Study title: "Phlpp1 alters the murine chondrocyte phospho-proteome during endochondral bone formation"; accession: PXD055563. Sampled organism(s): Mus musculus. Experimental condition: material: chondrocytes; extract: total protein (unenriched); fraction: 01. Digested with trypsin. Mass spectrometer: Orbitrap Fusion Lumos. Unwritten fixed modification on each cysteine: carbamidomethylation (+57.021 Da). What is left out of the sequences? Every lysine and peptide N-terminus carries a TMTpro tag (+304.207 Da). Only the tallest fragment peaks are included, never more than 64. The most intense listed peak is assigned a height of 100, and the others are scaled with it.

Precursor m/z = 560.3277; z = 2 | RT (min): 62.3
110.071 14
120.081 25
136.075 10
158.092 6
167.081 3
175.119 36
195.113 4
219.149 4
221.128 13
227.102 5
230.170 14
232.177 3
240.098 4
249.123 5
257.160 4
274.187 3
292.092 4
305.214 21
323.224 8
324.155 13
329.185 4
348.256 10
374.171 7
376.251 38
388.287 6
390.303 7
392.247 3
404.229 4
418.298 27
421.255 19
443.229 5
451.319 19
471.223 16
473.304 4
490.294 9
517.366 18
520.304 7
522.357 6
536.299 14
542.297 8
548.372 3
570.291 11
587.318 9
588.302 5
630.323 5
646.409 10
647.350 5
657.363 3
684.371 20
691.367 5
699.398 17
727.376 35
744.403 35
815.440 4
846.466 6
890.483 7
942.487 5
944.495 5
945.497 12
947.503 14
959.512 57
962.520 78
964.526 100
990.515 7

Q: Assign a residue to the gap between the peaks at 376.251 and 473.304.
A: That is a gap of 97.053, so it matches proline (P) (residue mass 97.053).

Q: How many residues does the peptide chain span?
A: 7 residues in total.

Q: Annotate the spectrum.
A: 175.119 y1 +R; 274.187 y2 +V; 421.255 y3 +F; 647.350 y5 +PE; 744.403 y6 +P; 376.251 b1 +A; 473.304 b2 +P; 699.398 b4 +PE; 846.466 b5 +F; 158.092 y1-NH3; 257.160 y2-NH3; 404.229 y3-NH3; 630.323 y5-NH3; 727.376 y6-NH3; 348.256 a1; 324.155 internal PPE; 374.171 internal PEF; 471.223 internal PPEF; 570.291 internal PPEFV; 120.081 imm. F; 305.214 intact tag

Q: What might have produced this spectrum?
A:
1) APPEFVR	98%

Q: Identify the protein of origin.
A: PRKR-interacting protein 1 (Prkrip1, Q9CWV6), residues 59 to 65.

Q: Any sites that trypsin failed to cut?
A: Missed cleavages: none.